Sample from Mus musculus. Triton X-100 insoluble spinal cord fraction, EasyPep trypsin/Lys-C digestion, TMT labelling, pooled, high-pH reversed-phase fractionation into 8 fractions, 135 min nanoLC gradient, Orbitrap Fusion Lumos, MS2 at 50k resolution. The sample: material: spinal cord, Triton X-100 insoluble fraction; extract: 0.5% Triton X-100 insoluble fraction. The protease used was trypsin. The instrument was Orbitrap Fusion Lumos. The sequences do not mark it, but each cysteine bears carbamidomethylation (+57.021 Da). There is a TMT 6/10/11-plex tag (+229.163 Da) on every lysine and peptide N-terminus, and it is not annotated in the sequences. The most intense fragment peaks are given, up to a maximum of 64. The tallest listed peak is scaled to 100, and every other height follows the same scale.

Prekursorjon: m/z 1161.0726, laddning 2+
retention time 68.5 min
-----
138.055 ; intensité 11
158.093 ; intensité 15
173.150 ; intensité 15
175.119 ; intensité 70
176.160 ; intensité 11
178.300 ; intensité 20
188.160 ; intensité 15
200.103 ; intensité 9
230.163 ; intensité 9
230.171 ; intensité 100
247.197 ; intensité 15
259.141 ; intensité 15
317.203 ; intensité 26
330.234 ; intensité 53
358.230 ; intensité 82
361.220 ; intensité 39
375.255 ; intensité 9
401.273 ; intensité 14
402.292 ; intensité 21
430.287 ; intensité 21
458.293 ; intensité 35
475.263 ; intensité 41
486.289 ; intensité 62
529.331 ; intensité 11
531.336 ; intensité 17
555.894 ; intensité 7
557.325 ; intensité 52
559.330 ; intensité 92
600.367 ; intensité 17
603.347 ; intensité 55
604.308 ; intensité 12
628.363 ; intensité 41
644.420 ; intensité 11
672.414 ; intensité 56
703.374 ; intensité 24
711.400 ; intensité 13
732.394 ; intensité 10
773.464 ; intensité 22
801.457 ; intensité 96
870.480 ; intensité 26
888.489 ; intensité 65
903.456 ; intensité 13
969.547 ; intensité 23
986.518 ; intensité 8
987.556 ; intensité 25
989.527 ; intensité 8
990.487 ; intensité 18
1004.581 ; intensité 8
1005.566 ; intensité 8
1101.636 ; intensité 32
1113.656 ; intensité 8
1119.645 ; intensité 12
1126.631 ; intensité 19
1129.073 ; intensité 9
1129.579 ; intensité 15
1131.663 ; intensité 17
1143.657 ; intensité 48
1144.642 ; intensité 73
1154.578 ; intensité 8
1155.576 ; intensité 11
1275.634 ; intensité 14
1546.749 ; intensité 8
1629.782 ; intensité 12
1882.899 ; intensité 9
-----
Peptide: QQAAM(ox)GSQGNLSAEVEQATR
Confidence: 0.99
Molecular formula: C90[13C]4H158N29[15N]O36S
Calculated mass: 2320.1280 Da
Matched intensity: 42%
Bond coverage: 11 of 19
Protein's organism: Mus musculus
Stretches of unproven order: G6-L11, A13-E14, Q17-T19
Fragment annotation:
175.119 y1 +R
475.263 y4 +QAT
604.308 y5 +E
703.374 y6 +V
903.456 y8 +AE
990.487 y9 +S
1546.749 y15
358.230 b1 +Q
486.289 b2 +Q
557.325 b3 +A
628.363 b4 +A
158.093 y1-17
259.141 y2-17
1629.782 y16-64
711.400 b5-64
1154.578 b10-64
330.234 a1
458.293 a2
529.331 a3
600.367 a4
1129.073 precursor-64(2+)
230.171 tag ion
1129.579 precursor-64(2+) 13C